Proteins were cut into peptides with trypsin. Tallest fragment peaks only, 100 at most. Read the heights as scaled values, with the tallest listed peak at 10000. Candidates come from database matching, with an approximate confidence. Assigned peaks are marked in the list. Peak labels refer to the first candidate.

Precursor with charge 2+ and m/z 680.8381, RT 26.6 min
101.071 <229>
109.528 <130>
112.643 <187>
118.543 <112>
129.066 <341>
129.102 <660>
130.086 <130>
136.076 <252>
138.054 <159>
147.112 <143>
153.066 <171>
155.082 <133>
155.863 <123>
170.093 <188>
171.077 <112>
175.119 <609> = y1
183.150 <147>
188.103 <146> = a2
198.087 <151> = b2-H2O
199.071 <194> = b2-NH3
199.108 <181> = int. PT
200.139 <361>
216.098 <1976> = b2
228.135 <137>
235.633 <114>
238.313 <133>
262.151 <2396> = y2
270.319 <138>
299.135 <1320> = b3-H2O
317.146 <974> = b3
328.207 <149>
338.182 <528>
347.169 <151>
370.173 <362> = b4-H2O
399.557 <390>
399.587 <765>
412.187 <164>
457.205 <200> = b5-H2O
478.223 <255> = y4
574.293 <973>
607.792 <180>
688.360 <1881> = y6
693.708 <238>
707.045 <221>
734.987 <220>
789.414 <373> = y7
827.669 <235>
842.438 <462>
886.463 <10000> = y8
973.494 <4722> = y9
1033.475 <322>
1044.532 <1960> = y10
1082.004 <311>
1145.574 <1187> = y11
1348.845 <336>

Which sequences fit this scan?
TNTASPTPITDSR
Estimated probability: 0.99

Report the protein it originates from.
Phospholipid-transporting ATPase (A0A5K4EK18), residues 1186 to 1198; it is shared, with other genes numbering 3.

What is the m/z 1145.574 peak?
At m/z 1145.574 the ion is y11, which denotes the last 11 residues (TASPTPITDSR), charge 1+.

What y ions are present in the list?
y1, y2, y4, y6, y7, y8, y9, y10 and y11.

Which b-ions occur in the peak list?
b2 and b3.